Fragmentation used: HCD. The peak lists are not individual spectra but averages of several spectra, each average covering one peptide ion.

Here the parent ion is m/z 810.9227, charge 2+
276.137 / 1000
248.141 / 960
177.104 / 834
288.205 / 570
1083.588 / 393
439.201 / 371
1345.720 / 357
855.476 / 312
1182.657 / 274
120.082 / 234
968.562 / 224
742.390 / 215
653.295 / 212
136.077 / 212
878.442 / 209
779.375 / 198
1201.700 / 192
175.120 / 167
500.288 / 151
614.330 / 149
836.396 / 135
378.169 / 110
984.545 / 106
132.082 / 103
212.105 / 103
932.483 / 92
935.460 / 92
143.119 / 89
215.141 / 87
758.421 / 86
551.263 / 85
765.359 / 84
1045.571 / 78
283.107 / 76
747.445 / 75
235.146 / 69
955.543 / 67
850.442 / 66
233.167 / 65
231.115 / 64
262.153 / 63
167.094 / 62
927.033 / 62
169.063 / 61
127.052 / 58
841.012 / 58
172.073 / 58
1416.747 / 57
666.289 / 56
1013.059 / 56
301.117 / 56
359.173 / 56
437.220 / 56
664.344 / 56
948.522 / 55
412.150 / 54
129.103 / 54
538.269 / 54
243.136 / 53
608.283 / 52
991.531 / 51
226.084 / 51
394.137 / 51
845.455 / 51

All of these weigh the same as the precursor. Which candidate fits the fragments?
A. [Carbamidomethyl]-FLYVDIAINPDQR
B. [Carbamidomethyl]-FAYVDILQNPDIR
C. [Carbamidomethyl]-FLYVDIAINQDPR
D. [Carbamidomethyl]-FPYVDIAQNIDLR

Option: B; peptide: [Carbamidomethyl]-FAYVDILQNPDIR.

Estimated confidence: 0.99
Annotation: 276.137 [b2], 248.141 [a2], 177.104 [a1], 288.205 [y2], 1083.588 [y9], 439.201 [b3], 1345.720 [y11], 855.476 [y7], 1182.657 [y10], 120.082 [Imm-F], 968.562 [y8], 742.390 [y6], 653.295 [b5], 136.077 [Imm-Y], 175.120 [y1], 500.288 [y4], 614.330 [y5], 378.169 [int(YVD)], 212.105 [int(NP)], 1416.747 [y12], 538.269 [b4]